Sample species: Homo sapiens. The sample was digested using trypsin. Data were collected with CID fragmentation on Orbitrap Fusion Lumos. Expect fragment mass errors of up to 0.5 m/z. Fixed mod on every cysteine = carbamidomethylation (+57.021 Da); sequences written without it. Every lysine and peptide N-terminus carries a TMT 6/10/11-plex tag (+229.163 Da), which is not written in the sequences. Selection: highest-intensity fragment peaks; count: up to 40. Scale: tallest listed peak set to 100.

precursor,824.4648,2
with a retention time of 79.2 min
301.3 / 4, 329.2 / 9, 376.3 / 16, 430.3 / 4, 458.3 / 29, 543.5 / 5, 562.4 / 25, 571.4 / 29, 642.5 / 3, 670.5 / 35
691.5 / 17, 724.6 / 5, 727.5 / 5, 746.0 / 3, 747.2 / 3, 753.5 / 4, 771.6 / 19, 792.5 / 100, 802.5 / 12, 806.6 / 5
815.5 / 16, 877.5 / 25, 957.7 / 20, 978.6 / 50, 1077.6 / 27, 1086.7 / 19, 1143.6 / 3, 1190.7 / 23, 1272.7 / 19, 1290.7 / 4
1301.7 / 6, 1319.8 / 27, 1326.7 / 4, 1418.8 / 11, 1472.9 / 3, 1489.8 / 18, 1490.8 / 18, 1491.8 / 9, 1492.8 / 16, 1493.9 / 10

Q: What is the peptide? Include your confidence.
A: VELVTGEEGEK
Est. probability: 99%

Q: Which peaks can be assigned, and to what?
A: 301.3 a1, 329.2 b1, 376.3 y1, 430.3 a2, 458.3 b2, 543.5 a3, 562.4 y3, 571.4 b3, 642.5 a4, 670.5 b4, 691.5 y4, 753.5 b5-H2O, 771.6 b5, 802.5 y5-H2O, 815.5 parent-H2O 2+, 877.5 y6, 957.7 b7, 978.6 y7, 1077.6 y8, 1086.7 b8, 1143.6 b9, 1190.7 y9, 1272.7 b10, 1301.7 y10-H2O, 1319.8 y10

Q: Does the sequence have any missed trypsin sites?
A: No missed cleavages.

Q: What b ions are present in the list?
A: b1, b2, b3, b4, b5, b7, b8, b9 and b10.

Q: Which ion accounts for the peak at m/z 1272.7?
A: Assignment for m/z 1272.7: b10, i.e. the first 10 residues (VELVTGEEGE), charge 1+.

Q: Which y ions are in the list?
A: y1, y3, y4, y6, y7, y8, y9 and y10.